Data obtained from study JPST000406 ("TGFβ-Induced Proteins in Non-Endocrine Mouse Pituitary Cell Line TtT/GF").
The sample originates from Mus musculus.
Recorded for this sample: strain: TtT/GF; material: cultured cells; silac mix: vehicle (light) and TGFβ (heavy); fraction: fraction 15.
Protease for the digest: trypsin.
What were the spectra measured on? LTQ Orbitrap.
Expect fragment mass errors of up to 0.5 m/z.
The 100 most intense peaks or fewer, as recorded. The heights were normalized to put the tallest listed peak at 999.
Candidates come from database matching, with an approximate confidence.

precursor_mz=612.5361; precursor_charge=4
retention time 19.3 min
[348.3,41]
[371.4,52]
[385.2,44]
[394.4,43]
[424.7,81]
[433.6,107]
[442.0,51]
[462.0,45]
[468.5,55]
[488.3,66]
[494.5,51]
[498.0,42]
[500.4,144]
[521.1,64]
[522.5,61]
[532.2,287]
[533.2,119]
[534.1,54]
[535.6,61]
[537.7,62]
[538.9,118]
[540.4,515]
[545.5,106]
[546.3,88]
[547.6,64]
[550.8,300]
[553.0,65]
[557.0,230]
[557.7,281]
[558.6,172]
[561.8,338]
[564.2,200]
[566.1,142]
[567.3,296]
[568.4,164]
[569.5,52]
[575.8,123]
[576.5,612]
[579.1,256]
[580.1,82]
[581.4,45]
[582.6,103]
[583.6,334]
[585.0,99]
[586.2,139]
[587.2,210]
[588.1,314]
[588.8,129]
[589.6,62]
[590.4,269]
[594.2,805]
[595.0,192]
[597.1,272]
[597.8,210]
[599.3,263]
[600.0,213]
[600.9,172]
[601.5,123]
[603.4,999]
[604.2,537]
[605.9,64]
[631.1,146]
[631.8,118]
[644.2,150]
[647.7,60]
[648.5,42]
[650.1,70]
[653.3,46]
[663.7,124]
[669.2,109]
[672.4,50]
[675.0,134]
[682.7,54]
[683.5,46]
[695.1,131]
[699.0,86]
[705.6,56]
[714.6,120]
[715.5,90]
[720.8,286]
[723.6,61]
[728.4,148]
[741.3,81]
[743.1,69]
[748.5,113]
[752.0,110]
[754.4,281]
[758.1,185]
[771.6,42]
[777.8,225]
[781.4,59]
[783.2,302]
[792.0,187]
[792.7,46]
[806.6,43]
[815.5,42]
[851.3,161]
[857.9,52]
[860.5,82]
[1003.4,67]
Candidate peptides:
- VSTHDQELGHLNNHHNGGPGGGGR: 0.99
Bonds covered: 6 of 23 | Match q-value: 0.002 | Taxon: Mus musculus | Precursor neutral mass: 2446.115 Da | Residues whose order the peaks leave open: V1-D5, E7-N13, N16-G18, P19-R24
Peaks accounted for:
500.4 y6
540.4 b5
594.2 y18+++
723.6 b13++
728.4 y9
783.2 b14-H2O++
792.0 b14++
860.5 b15++